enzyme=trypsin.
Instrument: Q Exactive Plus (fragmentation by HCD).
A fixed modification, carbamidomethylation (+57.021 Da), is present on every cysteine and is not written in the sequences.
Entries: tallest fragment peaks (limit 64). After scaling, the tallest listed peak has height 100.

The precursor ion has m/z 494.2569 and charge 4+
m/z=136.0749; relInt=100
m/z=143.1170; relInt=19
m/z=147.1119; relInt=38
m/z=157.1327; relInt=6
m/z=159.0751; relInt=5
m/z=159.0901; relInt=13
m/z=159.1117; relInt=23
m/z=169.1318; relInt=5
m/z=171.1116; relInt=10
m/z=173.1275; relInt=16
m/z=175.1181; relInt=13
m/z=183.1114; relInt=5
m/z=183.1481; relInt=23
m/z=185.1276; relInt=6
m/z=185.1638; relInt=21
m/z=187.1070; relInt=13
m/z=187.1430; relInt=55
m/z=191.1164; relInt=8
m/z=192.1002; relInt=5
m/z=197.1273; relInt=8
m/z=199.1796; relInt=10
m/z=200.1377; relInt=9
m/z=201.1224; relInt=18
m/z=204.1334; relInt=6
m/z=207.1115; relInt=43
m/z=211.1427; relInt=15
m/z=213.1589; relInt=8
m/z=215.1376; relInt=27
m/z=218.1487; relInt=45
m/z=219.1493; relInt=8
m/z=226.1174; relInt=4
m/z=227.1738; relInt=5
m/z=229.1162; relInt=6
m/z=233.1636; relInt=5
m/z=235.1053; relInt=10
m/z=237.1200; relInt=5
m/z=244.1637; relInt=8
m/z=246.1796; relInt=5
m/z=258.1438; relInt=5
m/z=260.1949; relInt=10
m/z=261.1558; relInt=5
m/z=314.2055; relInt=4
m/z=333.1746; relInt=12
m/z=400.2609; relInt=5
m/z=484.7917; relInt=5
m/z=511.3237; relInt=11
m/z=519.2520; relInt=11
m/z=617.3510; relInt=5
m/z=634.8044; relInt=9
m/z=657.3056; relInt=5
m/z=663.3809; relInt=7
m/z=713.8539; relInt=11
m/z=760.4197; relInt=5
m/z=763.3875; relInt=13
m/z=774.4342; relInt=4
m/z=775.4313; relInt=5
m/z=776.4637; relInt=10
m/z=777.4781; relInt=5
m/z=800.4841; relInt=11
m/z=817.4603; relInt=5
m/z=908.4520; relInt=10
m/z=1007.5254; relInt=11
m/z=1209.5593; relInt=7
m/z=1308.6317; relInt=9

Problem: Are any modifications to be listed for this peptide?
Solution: Yes. Modification entry: deamidation on N15.

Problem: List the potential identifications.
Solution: AYTLVLLRHGESDWN(+0.98)AK
P(correct): 0.99
Runners-up: none found

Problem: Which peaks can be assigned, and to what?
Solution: 136.0749 (immonium Y), 147.1119 (y1), 159.0901 (immonium W), 200.1377 (y2-H2O), 201.1224 (y2-NH3), 207.1115 (a2), 218.1487 (y2), 219.1493 (y2 M+1), 235.1053 (b2), 314.2055 (int. TLV), 333.1746 (y3), 519.2520 (y4), 657.3056 (y11++), 713.8539 (y12++), 763.3875 (y13++)

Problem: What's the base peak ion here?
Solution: For m/z 136.0749, the assignment is immonium Y: the immonium ion of tyrosine.

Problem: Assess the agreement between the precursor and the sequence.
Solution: Since the calculated m/z is 494.2574, the error works out to -1.1 ppm.

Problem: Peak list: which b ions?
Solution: b2.